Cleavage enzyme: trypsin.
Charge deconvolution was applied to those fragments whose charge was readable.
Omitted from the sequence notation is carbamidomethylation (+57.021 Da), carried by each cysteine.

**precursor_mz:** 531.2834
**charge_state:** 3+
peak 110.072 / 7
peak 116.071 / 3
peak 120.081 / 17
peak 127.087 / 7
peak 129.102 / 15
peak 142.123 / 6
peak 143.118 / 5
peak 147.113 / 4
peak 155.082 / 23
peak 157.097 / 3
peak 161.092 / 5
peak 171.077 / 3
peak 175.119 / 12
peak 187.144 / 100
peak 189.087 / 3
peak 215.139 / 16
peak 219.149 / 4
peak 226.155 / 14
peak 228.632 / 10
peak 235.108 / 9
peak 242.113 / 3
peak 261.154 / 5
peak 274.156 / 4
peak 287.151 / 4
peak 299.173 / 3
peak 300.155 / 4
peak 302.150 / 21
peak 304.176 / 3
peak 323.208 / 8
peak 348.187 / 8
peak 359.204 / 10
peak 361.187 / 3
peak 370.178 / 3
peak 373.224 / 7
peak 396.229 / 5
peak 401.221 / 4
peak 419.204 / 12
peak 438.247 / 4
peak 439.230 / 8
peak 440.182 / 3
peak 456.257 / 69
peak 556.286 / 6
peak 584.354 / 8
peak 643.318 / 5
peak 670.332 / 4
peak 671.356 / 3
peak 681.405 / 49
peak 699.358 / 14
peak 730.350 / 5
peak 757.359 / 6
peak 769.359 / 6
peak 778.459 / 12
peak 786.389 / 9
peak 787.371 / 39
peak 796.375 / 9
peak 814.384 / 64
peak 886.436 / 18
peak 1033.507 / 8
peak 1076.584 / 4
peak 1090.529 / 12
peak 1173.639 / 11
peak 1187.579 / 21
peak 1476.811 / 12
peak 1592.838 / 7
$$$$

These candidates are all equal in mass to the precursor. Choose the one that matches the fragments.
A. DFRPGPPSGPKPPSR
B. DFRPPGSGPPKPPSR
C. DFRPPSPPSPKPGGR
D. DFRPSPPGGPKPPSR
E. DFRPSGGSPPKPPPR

Option B, DFRPPGSGPPKPPSR.

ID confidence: confident, 99%
Ion assignments: 175.12 [y1] | 359.20 [y3] | 456.26 [y4] | 228.63 [y4++] | 584.35 [y5] | 681.41 [y6] | 778.46 [y7] | 1076.58 [y11] | 1173.64 [y12] | 1476.81 [y14] | 419.20 [b3] | 670.33 [b6] | 757.36 [b7] | 814.38 [b8] | 438.25 [y4-H2O] | 439.23 [y4-NH3] | 370.18 [b7-H2O++] | 796.38 [b8-H2O] | 235.11 [a2] | 786.39 [a8] | 127.09 [internal PG-CO] | 155.08 [internal PG] | 226.16 [internal PK] | 242.11 [internal PGS] | 304.18 [internal FR] | 323.21 [internal PPK] | 120.08 [imm. F]